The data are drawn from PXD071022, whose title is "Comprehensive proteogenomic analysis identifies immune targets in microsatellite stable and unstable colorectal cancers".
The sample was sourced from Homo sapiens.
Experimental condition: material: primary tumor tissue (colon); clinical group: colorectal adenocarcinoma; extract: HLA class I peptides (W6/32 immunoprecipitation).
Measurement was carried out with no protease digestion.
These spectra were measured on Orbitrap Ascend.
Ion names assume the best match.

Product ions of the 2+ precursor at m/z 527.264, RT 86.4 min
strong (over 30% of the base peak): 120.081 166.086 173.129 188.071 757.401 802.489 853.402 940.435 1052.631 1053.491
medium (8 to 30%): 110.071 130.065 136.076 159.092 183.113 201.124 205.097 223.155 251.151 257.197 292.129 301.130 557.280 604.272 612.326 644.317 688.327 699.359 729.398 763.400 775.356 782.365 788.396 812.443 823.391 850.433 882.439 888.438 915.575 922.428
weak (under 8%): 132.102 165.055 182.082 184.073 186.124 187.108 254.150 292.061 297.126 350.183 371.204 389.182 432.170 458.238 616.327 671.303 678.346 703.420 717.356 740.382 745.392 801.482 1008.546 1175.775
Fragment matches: y1 166.09 | y2 297.13 | y6 782.37 | y7 853.40 | y8 940.44 | b2 201.12 | b7 757.40 | b8 888.44 | y8-H2O 922.43 | b2-H2O 183.11 | b3-H2O 254.15 | a2 173.13 | int. GK 186.12 | int. NW 301.13 | int. AGKN 371.20 | int. NWM 432.17 | imm. F 120.08 | imm. W 159.09
Call: ISAGKNWMF, 99%
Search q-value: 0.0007 | Order not fixed by the main ion series: G4-W7
Likely also present: TAKISDFSW (2+), giving y1 205.10 | y2 292.13 | b6 616.33 | b7 763.40 | b8 850.43 | y7 882.44